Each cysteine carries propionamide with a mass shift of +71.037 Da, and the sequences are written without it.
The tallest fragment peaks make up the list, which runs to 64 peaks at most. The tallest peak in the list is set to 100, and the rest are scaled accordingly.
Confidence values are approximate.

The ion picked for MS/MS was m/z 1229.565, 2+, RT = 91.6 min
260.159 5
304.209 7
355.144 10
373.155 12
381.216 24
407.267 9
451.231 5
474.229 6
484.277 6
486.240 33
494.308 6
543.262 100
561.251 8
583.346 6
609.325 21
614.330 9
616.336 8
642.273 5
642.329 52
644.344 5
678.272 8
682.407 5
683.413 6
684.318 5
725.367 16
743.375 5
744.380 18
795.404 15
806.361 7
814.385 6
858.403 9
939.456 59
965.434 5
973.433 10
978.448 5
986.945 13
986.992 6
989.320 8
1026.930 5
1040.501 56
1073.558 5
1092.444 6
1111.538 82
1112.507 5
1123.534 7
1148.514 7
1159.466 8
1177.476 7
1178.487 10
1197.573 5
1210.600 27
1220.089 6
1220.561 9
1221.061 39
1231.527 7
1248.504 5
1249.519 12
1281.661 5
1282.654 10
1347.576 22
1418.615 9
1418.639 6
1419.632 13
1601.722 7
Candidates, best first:
- [+27.9949]-VSCLGVTDDGMAVATGSWDSFLK (long shot)
- VSCLGVT[+27.9949]DDGMAVATGSWDSFLK (long shot)
- VS[+27.9949]CLGVTDDGMAVATGSWDSFLK (long shot)
Same sequence; the site is what is uncertain.
Precursor neutral mass: 2457.115 Da
Peak labels (best match):
407.267	y3
609.325	y5
795.404	y6
939.456	y8
1040.501	y9
1111.538	y10
1210.600	y11
1281.661	y12
1177.476	b11
1248.504	b12
1347.576	b13
1418.639	b14
1159.466	b11-H2O
1220.561	p-H2O 2+
1221.061	p-NH3 2+
1178.487	b11 13C

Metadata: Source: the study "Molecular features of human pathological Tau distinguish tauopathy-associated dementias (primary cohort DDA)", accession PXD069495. Material from Homo sapiens was analysed. Recorded for this sample: material: cerebral cortex; clinical group: chronic traumatic encephalopathy; extract: sarkosyl-insoluble fraction. The proteins were cleaved with trypsin. The spectra were recorded on timsTOF Pro.